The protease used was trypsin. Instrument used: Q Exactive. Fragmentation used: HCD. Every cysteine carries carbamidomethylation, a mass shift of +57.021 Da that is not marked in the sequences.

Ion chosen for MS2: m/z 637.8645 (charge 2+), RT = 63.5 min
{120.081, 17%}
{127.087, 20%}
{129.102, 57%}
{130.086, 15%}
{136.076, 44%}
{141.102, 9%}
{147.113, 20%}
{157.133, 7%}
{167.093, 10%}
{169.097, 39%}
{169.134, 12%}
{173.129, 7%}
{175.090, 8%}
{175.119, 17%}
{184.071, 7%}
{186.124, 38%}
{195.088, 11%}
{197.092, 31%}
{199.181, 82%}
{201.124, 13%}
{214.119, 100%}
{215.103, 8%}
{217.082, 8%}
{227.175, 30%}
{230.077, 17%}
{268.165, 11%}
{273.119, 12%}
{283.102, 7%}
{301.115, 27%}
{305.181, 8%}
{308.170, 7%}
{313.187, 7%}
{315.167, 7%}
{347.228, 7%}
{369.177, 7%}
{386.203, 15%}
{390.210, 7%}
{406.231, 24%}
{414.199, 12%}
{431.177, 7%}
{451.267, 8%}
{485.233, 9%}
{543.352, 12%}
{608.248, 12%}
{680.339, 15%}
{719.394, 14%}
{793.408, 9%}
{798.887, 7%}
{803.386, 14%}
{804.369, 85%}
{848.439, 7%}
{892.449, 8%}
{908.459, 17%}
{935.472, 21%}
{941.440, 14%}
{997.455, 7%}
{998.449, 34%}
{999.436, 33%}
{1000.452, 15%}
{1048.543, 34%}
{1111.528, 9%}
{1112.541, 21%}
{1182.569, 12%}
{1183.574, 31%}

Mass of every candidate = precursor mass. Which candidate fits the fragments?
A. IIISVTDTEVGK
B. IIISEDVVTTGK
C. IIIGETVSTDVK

Candidate B. In terms of matched b and y ions, the counts are 5 for A, 8 for B and 4 for C.

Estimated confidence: 99%
Ion assignments: y1-H2O (129.10), y1-NH3 (130.09), y1 (147.11), y2-H2O (186.12), a2 (199.18), b2 (227.18), y3 (305.18), y4 (406.23), int SEDV (431.18), y7 (719.39), y8 (848.44), y9 (935.47), y10 (1048.54)